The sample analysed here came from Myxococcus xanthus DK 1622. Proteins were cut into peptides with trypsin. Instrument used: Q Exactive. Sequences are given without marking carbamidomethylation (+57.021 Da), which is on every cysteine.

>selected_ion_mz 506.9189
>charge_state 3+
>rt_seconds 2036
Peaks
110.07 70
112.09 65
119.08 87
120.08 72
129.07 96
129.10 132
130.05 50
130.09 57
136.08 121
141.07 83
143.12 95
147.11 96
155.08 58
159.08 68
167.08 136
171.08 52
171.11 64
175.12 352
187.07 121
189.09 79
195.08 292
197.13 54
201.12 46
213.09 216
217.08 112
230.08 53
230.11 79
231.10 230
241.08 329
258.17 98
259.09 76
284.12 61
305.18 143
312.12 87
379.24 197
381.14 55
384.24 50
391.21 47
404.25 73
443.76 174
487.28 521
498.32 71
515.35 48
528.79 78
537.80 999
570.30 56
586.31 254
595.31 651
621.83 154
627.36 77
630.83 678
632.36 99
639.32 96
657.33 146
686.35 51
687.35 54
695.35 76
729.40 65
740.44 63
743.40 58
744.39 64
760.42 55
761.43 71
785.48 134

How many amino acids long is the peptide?
It contains 13 residues.

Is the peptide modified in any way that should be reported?
No modification to report.

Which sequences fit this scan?
EEADTSELEAIRR (0.99)

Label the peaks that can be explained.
[(112.09, "Imm-R-NH3"), (159.08, "AD-CO internal"), (171.08, "TS-H2O internal"), (175.12, "y1"), (187.07, "AD internal"), (189.09, "TS internal"), (217.08, "DT internal"), (231.10, "a2"), (241.08, "b2-H2O"), (258.17, "y4^2"), (259.09, "b2"), (312.12, "b3-H2O"), (379.24, "y6^2"), (443.76, "y7^2"), (487.28, "y8^2"), (498.32, "y4-NH3"), (515.35, "y4"), (528.79, "y9-H2O^2"), (537.80, "y9^2"), (586.31, "y10-H2O^2"), (595.31, "y10^2"), (621.83, "y11-H2O^2"), (627.36, "y5-NH3"), (630.83, "y11^2"), (686.35, "y12-H2O^2"), (695.35, "y12^2"), (740.44, "y6-NH3")]

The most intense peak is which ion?
m/z 537.80, ion y9^2, the last 9 residues (TSELEAIRR), charge 2+.

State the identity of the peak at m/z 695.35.
m/z 695.35 is assigned as y12^2, that is, the last 12 residues (EADTSELEAIRR), charge 2+.

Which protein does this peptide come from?
Outer membrane efflux protein (MXAN_4176, Q1D4S2), residues 140 to 152.